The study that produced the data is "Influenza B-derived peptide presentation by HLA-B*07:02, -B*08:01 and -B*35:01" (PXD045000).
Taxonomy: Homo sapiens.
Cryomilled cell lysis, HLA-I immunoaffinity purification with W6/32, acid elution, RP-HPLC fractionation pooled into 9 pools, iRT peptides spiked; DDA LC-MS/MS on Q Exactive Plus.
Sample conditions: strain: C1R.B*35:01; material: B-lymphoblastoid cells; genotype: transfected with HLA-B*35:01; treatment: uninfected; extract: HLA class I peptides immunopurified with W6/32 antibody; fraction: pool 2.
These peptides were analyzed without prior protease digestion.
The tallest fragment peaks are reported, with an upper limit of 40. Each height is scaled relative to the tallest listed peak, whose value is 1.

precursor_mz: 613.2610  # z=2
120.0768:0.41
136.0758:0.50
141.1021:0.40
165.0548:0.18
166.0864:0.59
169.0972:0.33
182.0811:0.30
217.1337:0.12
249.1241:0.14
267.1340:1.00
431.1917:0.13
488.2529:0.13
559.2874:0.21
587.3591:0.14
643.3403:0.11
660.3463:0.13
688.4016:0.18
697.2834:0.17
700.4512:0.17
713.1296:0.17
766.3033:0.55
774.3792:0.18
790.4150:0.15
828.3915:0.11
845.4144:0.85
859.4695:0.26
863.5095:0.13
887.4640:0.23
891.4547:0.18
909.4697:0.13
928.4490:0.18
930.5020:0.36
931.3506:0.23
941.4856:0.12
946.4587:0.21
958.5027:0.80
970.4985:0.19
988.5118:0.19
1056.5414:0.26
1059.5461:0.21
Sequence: YPESGYSM(ox)LY - 90%
Modifications: oxidation on M8 | Monoisotopic mass: 1224.5009 Da | Matched intensity: 16% | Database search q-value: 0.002 | Neutral mass: 1224.507 Da
Annotated peaks: 136.0758 (imm(Y)); 182.0811 (y1); 697.2834 (b6); 766.3033 (b7-18); 931.3506 (b8)
Further peaks fit a co-eluting peptide: APFDKTANITF, charge 2, m/z 612.82; its peaks: 166.0864 (y1); 169.0972 (b2); 267.1340 (y2); 431.1917 (b4); 559.2874 (b5); 845.4144 (b8); 909.4697 (y8); 958.5027 (b9); 1056.5414 (y9); 1059.5461 (b10)